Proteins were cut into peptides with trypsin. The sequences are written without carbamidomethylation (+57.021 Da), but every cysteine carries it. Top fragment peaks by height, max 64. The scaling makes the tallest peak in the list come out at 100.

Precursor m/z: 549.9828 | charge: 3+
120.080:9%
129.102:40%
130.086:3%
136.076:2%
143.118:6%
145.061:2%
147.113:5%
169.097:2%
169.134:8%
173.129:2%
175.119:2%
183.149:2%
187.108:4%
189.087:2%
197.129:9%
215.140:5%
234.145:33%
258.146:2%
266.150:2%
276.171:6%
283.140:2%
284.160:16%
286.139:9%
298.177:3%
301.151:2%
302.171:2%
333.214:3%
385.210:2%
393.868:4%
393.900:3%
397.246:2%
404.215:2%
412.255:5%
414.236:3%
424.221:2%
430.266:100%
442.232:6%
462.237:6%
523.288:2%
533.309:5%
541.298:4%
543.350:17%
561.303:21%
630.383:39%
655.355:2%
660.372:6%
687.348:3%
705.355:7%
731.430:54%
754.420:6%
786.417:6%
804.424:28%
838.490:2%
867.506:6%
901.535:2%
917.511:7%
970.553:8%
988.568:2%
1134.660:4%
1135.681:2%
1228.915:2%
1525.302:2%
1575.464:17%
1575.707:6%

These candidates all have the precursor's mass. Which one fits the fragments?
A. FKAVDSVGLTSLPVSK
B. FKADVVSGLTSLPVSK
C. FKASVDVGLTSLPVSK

Candidate B, FKADVVSGLTSLPVSK. b and y ions matched to peaks: 12 for A, 15 for B and 12 for C.

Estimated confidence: almost certain, 99%
Explained peaks: 120.080 Imm-F | 129.102 y1-18 | 130.086 y1-17 | 145.061 SG internal | 147.113 y1 | 169.097 VS-18 internal | 169.134 PV-28 internal | 187.108 VS internal | 189.087 TS internal | 197.129 PV internal | 215.140 LT internal | 234.145 y2 | 258.146 SGL internal | 266.150 PVS-18 internal | 276.171 b2 | 284.160 PVS internal | 286.139 ADV internal | 298.177 SLP internal | 302.171 LTS internal | 333.214 y3 | 385.210 ADVV internal | 397.246 SLPV internal | 412.255 y4-18 | 414.236 KADV internal | 430.266 y4 | 462.237 b4 | 533.309 a5 | 543.350 y5 | 561.303 b5 | 630.383 y6 | 660.372 b6 | 731.430 y7 | 786.417 b8-18 | 804.424 b8 | 901.535 y9 | 917.511 b9 | 970.553 y10-18 | 988.568 y10